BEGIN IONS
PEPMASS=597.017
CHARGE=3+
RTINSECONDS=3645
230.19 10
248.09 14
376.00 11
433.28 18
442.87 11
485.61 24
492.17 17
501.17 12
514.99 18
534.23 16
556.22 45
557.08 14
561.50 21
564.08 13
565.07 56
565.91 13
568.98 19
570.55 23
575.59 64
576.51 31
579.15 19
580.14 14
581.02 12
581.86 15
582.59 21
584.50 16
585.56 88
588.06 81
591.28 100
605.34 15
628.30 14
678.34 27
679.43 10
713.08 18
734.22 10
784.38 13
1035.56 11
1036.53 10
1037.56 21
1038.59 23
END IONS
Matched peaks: y2 +GK[TMT6plex] (433.28) | y3 +T (534.23) | y4 +G (591.28) | y5 +S (678.34) | b2 +[TMT6plex]-RD (501.17) | b5 +VIA (784.38) | b7^2+ +QA (492.17) | b8^2+ +Q (556.22) | b10^2+ +SG (628.30) | y5 isotope (679.43)
Best candidate: [TMT6plex]-RDVIAQAQSGTGK[TMT6plex]
ID confidence: almost certain
Modifications: a TMT 6/10/11-plex tag on the N-terminus and a TMT 6/10/11-plex tag on K13
Chemical formula: C70[13C]8H135N21[15N]2O24
Bonds covered: 7 of 12
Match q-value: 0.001
Protein: RNA helicase (PAPYR_2619, A0ABQ8UPS0)
Protein's organism: Paratrimastix pyriformis
Observed mass: 1788.029 Da
Order taken from the database: R1-D2, V3-A5, Q6-A7, G12-K13

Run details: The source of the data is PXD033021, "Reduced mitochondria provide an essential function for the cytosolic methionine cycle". The sample analysed here came from Paratrimastix pyriformis. Recorded for this sample: material: cells; tmt channels: differential centrifugation subcellular fractions (LOPIT). The protease used was trypsin. Setup: Orbitrap Fusion, CID. Fragment m/z values are accurate only to about 0.5.